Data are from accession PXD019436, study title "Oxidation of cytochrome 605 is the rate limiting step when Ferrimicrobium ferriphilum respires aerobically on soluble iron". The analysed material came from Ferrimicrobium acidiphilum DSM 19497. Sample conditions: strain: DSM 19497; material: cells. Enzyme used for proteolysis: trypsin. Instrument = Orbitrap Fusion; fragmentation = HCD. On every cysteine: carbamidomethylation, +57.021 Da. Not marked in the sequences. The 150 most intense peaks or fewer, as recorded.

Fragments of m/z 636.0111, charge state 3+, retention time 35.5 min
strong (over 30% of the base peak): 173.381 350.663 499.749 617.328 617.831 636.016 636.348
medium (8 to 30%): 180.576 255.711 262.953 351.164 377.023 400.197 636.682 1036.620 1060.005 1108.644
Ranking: {"RYGADHVAQIVTFSTIK": "90%"}
Source protein: DNA polymerase III subunit alpha (dnaE, A0A0D8FRC1) | Taxon: Ferrimicrobium acidiphilum | Observed mass: 1905.011 Da | Order not fixed by the main ion series: R1-H6, I10-K17
Ions assigned: b6^2 (350.663) | b6^2 iso1 (351.164) | b7^2 (400.197) | b9^2 (499.749) | y9 (1036.620)